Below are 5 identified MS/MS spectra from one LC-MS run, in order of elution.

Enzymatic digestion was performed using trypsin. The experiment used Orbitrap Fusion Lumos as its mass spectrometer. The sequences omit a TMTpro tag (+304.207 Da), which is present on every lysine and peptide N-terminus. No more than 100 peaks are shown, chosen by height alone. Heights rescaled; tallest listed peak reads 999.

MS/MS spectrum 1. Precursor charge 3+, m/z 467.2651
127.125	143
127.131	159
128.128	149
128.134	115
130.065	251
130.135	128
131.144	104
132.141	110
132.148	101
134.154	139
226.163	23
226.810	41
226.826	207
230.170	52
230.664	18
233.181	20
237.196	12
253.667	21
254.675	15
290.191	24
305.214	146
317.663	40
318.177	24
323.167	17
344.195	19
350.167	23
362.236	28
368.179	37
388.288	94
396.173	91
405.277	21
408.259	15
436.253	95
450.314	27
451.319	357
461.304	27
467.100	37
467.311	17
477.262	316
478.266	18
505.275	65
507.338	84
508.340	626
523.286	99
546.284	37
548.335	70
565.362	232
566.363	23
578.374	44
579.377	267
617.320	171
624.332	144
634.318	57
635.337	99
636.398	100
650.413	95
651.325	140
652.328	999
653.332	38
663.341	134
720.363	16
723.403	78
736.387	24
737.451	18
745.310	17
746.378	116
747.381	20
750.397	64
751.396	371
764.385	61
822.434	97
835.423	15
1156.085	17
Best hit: GDWTANK (0.99)
From protein: DNA ligase (ligA, A0A150WCZ3)
Fragment matches:
  127.125 reporter
  127.131 reporter
  128.128 reporter
  128.134 reporter
  130.135 reporter
  131.144 reporter
  132.141 reporter
  132.148 reporter
  134.154 reporter
  226.163 y1++
  305.214 tag ion
  362.236 b1
  451.319 y1
  477.262 b2
  478.266 b2 isotope
  548.335 y2-NH3
  565.362 y2
  566.363 y2 isotope
  636.398 y3
  663.341 b3
  737.451 y4
  746.378 b4-H2O
  747.381 b4-H2O isotope
  764.385 b4
  835.423 b5

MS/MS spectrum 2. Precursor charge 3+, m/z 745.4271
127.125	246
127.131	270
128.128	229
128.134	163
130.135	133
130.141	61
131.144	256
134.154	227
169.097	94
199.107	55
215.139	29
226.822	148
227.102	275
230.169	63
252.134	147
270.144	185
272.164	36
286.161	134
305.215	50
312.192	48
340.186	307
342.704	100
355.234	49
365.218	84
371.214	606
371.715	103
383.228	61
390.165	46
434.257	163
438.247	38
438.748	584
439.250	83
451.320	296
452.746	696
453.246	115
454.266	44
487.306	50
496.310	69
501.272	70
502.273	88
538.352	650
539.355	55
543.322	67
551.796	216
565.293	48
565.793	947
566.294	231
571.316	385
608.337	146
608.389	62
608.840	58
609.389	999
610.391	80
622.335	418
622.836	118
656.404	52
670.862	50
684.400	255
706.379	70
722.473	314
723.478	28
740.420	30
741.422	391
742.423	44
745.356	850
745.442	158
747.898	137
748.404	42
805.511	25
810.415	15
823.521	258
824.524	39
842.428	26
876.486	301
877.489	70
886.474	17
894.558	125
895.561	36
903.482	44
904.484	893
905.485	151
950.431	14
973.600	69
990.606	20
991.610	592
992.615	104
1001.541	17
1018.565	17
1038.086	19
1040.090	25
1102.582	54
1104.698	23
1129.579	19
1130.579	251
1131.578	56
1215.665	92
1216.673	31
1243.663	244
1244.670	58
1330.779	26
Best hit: EHLGYPELPATIASK (0.99)
Fragment matches:
  127.125 reporter
  127.131 reporter
  128.128 reporter
  128.134 reporter
  130.135 reporter
  130.141 reporter
  131.144 reporter
  134.154 reporter
  169.097 internal PA
  199.107 internal PE-CO
  215.139 internal TI
  227.102 internal PE
  252.134 internal PAT-H2O
  270.144 internal PAT
  286.161 b2++
  305.215 tag ion
  340.186 internal PEL
  342.704 b3++
  371.214 b4++
  371.715 b4++ isotope
  383.228 internal LPAT
  390.165 internal YPE
  434.257 b1
  451.320 y1
  452.746 b5++
  453.246 b5++ isotope
  454.266 internal PATIA
  487.306 y7-H2O++
  496.310 y7++
  501.272 b6++
  538.352 y2
  539.355 y2 isotope
  543.322 a2
  565.793 b7++
  566.294 b7++ isotope
  571.316 b2
  609.389 y3
  610.391 y3 isotope
  622.335 b8++
  622.836 b8++ isotope
  656.404 a3
  670.862 b9++
  684.400 b3
  706.379 b10++
  722.473 y4
  723.478 y4 isotope
  741.422 b4
  742.423 b4 isotope
  747.898 b11-H2O++
  748.404 b11-H2O++ isotope
  805.511 y5-H2O
  823.521 y5
  824.524 y5 isotope
  876.486 a5
  877.489 a5 isotope
  886.474 b5-H2O
  894.558 y6
  895.561 y6 isotope
  904.484 b5
  905.485 b5 isotope
  973.600 y7-H2O
  991.610 y7
  992.615 y7 isotope
  1001.541 b6
  1102.582 a7
  1104.698 y8
  1130.579 b7
  1131.578 b7 isotope
  1215.665 a8
  1216.673 a8 isotope
  1243.663 b8
  1244.670 b8 isotope
  1330.779 y10

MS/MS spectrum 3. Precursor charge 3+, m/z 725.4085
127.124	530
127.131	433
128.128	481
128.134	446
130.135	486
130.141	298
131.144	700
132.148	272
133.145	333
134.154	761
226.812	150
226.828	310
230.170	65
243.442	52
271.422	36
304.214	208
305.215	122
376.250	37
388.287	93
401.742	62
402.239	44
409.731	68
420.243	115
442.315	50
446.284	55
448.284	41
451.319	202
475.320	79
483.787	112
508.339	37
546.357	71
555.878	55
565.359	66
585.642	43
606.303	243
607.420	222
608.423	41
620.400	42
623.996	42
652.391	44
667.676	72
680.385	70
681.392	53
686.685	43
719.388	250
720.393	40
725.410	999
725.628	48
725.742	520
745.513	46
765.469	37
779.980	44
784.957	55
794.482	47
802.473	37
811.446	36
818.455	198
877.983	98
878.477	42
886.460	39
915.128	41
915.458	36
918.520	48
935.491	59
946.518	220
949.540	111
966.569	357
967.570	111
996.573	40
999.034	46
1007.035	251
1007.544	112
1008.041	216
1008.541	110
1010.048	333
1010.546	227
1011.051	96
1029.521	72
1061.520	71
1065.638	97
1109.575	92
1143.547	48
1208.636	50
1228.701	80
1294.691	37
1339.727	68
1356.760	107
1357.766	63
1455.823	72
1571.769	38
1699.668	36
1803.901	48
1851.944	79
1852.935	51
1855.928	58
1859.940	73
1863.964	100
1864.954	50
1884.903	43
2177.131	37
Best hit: DGEIVQYVPFDKR (0.99)
Fragment matches:
  127.124 reporter
  127.131 reporter
  128.128 reporter
  128.134 reporter
  130.135 reporter
  130.141 reporter
  131.144 reporter
  132.148 reporter
  133.145 reporter
  134.154 reporter
  304.214 y2++
  305.215 tag ion
  420.243 b1
  483.787 y5++
  606.303 b3
  607.420 y2
  608.423 y2 isotope
  719.388 b4
  720.393 b4 isotope
  725.410 parent+++
  725.742 parent+++ isotope
  784.957 y10++
  818.455 b5
  877.983 y12++
  918.520 a6
  946.518 b6
  949.540 y5-NH3
  966.569 y5
  967.570 y5 isotope
  1065.638 y6
  1109.575 b7
  1208.636 b8
  1228.701 y7
  1339.727 y8-NH3
  1356.760 y8
  1357.766 y8 isotope
  1455.823 y9
Probable co-eluting peptide: AVAGQANLLDKDGQIIDGGK, 4+, precursor 724.67. Ions: y1 451.319, b2 475.320, y2 508.339, b3 546.357, y3 565.359, y4 680.385, b6 802.473

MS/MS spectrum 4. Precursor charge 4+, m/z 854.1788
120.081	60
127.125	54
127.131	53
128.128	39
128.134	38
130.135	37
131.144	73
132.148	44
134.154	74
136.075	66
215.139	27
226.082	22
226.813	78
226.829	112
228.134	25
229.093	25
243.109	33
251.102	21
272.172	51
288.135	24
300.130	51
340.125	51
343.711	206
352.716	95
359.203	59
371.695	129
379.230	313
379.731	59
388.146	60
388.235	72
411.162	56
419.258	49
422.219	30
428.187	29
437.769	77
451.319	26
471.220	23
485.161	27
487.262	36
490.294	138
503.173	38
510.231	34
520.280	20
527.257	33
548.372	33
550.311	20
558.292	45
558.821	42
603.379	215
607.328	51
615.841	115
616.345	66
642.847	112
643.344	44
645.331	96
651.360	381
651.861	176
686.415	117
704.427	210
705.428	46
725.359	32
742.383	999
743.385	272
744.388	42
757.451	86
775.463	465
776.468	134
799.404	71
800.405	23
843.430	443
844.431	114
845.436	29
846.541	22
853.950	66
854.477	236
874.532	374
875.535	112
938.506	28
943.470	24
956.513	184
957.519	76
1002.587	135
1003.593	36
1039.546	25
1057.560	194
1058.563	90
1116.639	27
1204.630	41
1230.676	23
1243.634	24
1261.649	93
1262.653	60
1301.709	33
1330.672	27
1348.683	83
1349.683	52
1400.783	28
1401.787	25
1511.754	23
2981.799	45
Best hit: NALTAVQNNAVDSGQDYSGFTLTPSAQSPR (0.99)
Fragment matches:
  120.081 F immonium
  127.125 reporter
  127.131 reporter
  128.128 reporter
  128.134 reporter
  130.135 reporter
  131.144 reporter
  132.148 reporter
  134.154 reporter
  136.075 Y immonium
  215.139 internal LT
  228.134 internal VQ
  229.093 internal NN
  243.109 internal QN
  251.102 internal YS
  272.172 y2
  300.130 internal NNA
  359.203 y3
  371.695 y7++
  388.146 internal DSGQ
  419.258 b1
  422.219 y8++
  428.187 internal QNNA
  471.220 internal PSAQS
  487.262 y4
  490.294 b2
  520.280 y10-H2O++
  558.292 y5
  603.379 b3
  645.331 y6
  686.415 b4-H2O
  704.427 b4
  705.428 b4 isotope
  725.359 y7-NH3
  742.383 y7
  743.385 y7 isotope
  744.388 y7 2nd isotope
  757.451 b5-H2O
  775.463 b5
  776.468 b5 isotope
  843.430 y8
  844.431 y8 isotope
  845.436 y8 2nd isotope
  846.541 a6
  874.532 b6
  875.535 b6 isotope
  938.506 y9-H2O
  956.513 y9
  957.519 y9 isotope
  1002.587 b7
  1003.593 b7 isotope
  1039.546 y10-H2O
  1057.560 y10
  1058.563 y10 isotope
  1116.639 b8
  1204.630 y11
  1230.676 b9
  1243.634 y12-H2O
  1261.649 y12
  1262.653 y12 isotope
  1301.709 b10
  1330.672 y13-H2O
  1348.683 y13
  1349.683 y13 isotope
  1400.783 b11
  1401.787 b11 isotope
  1511.754 y14

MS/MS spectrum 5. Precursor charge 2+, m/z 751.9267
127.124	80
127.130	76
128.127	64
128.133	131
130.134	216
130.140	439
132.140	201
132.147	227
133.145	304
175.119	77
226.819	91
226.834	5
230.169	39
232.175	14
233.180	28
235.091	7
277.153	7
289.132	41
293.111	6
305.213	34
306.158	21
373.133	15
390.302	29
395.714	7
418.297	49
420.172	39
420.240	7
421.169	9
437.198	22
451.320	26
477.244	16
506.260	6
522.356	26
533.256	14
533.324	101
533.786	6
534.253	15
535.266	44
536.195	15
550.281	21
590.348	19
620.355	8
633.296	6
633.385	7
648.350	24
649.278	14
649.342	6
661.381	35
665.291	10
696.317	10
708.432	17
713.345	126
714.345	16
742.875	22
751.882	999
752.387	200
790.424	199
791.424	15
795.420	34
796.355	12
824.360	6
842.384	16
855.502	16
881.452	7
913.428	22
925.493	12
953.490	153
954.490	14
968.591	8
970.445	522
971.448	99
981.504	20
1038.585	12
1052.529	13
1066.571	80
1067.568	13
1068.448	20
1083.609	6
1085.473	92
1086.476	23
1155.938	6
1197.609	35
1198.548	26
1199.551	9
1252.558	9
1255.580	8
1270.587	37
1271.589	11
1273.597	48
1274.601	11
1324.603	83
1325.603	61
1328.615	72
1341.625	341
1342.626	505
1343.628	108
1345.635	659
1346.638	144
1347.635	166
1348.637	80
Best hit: DDIFWAK (0.90)
Fragment matches:
  127.124 reporter
  127.130 reporter
  128.127 reporter
  128.133 reporter
  130.134 reporter
  130.140 reporter
  132.140 reporter
  132.147 reporter
  133.145 reporter
  305.213 tag ion
  420.240 b1
  451.320 y1
  522.356 y2
  535.266 b2
  620.355 a3
  648.350 b3
  708.432 y3
  795.420 b4
  855.502 y4
  968.591 y5
  981.504 b5
  1052.529 b6
  1083.609 y6
Probable co-eluting peptide: LDGAEYLMMR, 2+, precursor 751.89. Ions: y1 175.119, y2 306.158, y3 437.198, b2 533.324, y4 550.281, b3 590.348, b4 661.381, y5 713.345, b5 790.424, y6 842.384, y7 913.428, b6 953.490, y8 970.445, b7 1066.571, y9 1085.473, b8 1197.609